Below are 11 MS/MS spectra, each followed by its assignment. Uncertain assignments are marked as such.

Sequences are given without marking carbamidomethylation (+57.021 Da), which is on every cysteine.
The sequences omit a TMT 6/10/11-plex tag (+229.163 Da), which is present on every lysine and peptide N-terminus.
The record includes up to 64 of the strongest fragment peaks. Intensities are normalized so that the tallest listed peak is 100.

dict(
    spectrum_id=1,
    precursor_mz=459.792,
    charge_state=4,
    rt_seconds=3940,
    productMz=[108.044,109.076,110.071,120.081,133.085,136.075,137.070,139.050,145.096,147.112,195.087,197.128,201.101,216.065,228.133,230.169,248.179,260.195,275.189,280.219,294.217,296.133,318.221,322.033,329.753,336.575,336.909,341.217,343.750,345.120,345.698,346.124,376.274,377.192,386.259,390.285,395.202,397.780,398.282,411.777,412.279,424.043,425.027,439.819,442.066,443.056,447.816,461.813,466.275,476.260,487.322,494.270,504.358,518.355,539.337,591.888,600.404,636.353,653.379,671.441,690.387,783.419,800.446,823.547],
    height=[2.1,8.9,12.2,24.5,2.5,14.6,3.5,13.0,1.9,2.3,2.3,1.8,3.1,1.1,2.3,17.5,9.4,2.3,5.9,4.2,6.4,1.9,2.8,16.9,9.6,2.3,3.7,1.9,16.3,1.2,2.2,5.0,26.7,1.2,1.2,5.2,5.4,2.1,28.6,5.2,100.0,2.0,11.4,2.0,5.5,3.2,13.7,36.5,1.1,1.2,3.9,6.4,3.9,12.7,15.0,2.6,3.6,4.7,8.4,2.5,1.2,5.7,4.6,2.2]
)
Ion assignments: no ion series assigned
First choice: no reliable match

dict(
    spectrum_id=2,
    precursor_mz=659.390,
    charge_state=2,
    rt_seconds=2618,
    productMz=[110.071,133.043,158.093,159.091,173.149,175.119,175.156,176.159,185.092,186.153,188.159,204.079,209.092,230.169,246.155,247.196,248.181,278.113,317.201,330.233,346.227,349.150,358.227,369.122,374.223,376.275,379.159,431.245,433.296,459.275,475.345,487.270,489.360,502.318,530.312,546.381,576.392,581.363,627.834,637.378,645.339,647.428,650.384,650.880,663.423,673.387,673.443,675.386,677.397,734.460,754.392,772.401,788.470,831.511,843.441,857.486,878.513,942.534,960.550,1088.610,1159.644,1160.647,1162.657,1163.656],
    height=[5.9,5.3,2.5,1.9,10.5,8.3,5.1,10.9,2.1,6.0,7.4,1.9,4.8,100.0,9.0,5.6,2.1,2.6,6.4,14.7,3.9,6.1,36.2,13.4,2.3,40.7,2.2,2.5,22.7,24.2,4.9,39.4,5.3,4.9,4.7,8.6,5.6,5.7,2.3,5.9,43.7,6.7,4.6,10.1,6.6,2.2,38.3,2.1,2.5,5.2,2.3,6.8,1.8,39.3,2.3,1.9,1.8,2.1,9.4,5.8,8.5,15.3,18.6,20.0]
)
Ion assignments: 376.28 y1 +K; 433.30 y2 +G; 546.38 y3 +L; 647.43 y4 +T; 734.46 y5 +S; 831.51 y6 +P; 960.55 y7 +E; 358.23 b1 +Q; 487.27 b2 +E; 772.40 b5 +PST; 754.39 b5-H2O; 330.23 a1; 459.28 a2; 650.38 precursor-H2O^2; 650.88 precursor-NH3^2; 230.17 tag ion
First choice: QEPSTLGK, probability 95%

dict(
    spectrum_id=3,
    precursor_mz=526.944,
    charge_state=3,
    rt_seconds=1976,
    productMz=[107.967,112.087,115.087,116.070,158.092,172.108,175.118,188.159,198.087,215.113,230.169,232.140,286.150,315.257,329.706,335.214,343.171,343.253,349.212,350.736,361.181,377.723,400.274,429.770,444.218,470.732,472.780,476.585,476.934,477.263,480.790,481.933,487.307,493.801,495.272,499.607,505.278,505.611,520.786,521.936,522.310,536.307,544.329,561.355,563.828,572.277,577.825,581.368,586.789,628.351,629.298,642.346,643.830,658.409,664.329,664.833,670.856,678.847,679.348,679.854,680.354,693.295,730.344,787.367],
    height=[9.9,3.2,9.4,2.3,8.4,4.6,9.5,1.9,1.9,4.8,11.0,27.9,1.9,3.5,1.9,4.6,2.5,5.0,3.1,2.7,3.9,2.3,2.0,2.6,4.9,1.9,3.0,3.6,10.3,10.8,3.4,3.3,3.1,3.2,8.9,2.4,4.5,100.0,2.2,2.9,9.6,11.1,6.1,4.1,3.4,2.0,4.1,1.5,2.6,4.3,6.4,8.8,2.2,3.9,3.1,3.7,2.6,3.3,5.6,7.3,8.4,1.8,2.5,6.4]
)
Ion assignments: no ion series assigned
First choice: unassigned

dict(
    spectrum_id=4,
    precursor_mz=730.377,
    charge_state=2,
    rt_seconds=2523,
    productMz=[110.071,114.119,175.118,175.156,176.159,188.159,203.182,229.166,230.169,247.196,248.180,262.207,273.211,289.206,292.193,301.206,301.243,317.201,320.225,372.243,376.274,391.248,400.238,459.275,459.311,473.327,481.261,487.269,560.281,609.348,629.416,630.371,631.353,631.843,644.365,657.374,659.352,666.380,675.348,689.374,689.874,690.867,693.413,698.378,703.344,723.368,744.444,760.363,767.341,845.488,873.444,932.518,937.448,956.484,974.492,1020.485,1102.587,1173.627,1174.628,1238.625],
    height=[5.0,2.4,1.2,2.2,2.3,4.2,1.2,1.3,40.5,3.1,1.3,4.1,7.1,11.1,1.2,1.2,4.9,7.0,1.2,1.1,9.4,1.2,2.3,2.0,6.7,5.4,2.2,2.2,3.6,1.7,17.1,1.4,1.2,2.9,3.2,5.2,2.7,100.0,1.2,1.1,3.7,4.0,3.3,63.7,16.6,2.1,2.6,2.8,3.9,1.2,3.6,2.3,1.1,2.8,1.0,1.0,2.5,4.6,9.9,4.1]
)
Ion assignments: 376.27 y1 +K; 693.41 y4 +GLM[Oxidation]; 317.20 b1 +S; 767.34 b5; 937.45 b7 +GL; 459.31 y2-CH4SO; 629.42 y4-CH4SO; 744.44 y5-CH4SO; 845.49 y6-CH4SO; 932.52 y7-CH4SO; 400.24 b2-CH4SO; 487.27 b3-CH4SO; 703.34 b5-CH4SO; 760.36 b6-CH4SO; 873.44 b7-CH4SO; 1020.49 b8-CH4SO; 289.21 a1; 698.38 precursor-CH4SO^2; 230.17 tag ion
First choice: SM[Oxidation]STDGLM[Oxidation]K, probability 30%

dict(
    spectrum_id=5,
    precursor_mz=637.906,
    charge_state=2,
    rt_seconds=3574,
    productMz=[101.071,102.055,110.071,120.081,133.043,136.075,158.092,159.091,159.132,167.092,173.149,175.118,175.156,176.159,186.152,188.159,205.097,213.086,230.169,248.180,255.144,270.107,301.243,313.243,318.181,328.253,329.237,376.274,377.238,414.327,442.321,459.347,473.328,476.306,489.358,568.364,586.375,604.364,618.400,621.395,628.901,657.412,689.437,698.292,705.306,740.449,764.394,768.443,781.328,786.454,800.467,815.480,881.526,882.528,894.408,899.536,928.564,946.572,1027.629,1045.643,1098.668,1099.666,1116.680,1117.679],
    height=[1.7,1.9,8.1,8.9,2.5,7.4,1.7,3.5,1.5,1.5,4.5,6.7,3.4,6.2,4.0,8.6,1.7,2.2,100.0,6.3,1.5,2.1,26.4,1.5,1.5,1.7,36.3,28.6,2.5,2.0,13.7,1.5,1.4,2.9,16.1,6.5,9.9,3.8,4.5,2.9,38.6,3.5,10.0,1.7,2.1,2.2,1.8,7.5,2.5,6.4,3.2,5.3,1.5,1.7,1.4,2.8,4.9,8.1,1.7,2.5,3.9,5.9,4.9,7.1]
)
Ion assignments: no ion series assigned
First choice: no confident match

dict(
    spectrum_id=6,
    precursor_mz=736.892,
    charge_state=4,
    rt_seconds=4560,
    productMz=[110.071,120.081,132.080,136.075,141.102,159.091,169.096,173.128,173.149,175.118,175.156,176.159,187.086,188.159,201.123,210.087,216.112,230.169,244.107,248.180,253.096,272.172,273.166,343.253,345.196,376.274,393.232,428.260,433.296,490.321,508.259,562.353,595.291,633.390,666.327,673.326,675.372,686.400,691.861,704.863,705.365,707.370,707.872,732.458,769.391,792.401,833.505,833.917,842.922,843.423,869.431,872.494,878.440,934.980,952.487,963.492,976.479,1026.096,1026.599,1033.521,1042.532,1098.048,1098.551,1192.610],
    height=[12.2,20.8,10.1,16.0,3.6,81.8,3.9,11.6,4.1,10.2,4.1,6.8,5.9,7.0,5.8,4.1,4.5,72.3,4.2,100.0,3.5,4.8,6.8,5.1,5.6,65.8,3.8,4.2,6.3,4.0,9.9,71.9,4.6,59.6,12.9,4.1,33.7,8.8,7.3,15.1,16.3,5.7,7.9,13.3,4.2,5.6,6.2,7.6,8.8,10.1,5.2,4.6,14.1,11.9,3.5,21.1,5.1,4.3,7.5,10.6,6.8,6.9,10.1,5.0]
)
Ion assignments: no ion series assigned
First choice: no peptide assigned

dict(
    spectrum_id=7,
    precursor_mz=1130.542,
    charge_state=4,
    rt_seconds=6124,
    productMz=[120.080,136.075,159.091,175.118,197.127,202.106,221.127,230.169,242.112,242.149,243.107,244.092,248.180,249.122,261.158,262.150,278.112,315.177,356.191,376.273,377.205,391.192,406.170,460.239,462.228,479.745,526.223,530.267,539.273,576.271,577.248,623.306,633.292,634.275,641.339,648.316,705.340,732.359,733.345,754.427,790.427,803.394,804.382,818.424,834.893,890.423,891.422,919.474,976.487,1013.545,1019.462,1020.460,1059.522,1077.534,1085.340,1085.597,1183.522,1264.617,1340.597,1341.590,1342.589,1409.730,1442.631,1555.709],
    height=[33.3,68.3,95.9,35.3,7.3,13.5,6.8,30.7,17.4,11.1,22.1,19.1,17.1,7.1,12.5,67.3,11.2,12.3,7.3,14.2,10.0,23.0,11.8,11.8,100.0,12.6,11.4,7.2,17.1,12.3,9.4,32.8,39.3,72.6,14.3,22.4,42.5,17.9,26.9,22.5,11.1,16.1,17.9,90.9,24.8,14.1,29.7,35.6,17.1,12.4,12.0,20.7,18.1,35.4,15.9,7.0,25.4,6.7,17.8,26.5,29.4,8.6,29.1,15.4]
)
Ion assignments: no ion series assigned
First choice: none found

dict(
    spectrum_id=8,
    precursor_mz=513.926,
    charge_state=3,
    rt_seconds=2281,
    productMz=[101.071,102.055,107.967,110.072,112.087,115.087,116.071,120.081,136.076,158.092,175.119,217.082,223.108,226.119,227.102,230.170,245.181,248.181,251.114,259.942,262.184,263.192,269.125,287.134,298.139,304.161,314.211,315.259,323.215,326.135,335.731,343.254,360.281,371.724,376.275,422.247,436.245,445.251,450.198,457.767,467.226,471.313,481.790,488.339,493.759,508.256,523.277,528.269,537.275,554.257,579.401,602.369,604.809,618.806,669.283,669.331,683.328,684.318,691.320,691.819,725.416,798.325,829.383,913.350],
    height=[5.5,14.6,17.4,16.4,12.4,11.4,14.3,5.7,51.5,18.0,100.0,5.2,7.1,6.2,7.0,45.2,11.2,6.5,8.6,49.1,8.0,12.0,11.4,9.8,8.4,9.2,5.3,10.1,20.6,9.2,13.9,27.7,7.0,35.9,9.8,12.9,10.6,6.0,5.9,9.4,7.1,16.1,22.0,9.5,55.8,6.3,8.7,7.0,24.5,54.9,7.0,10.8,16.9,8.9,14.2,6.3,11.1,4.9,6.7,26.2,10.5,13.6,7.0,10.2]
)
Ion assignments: no ion series assigned
First choice: no peptide assigned

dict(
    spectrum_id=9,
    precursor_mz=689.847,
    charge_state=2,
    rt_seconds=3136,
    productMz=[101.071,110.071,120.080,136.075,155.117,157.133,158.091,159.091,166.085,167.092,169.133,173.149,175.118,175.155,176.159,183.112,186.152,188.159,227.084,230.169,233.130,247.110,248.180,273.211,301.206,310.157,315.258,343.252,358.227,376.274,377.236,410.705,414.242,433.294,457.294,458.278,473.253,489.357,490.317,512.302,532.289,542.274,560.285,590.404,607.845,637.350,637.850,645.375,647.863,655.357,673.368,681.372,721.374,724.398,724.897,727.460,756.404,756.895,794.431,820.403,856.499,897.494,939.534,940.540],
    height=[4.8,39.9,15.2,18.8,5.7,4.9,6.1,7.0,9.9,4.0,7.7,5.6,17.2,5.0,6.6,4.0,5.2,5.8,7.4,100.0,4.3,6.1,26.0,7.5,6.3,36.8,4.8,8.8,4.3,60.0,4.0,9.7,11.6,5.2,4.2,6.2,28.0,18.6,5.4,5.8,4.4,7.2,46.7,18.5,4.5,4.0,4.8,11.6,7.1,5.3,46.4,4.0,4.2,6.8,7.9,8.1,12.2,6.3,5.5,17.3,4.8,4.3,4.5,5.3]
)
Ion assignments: no ion series assigned
First choice: none found

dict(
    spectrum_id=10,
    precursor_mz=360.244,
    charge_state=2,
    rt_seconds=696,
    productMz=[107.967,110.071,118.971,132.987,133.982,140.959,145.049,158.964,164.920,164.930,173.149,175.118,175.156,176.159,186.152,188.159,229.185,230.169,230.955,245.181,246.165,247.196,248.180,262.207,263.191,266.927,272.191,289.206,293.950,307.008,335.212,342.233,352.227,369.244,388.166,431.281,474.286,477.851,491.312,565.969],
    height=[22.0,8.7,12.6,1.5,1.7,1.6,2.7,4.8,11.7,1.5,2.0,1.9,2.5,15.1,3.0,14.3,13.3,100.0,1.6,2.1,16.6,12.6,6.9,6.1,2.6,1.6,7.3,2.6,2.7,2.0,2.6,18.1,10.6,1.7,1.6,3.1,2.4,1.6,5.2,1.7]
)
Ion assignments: no ion series assigned
First choice: no confident match

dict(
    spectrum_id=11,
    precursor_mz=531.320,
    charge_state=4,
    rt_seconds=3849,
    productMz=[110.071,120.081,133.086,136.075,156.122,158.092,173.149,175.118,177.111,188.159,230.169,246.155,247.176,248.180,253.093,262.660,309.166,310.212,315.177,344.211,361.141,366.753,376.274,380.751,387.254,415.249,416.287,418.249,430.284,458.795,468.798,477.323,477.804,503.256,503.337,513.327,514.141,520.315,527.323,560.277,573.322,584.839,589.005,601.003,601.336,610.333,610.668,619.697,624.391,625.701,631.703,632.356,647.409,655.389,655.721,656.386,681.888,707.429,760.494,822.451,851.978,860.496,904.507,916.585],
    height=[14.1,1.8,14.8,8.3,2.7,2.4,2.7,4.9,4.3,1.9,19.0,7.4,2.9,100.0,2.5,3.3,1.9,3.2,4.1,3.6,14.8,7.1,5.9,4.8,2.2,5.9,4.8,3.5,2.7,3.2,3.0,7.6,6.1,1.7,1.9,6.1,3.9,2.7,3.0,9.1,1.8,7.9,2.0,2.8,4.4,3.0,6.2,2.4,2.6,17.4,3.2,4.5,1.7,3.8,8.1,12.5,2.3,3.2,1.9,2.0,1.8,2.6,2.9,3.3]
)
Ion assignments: no ion series assigned
First choice: no reliable match

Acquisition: Material from Mus musculus was analysed. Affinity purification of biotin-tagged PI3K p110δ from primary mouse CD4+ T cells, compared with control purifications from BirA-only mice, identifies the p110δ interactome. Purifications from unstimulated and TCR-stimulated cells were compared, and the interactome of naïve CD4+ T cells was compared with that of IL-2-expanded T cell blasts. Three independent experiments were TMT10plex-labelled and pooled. The protein sample was treated with trypsin for digestion. Fragment spectra were generated by HCD and measured on Q Exactive Plus.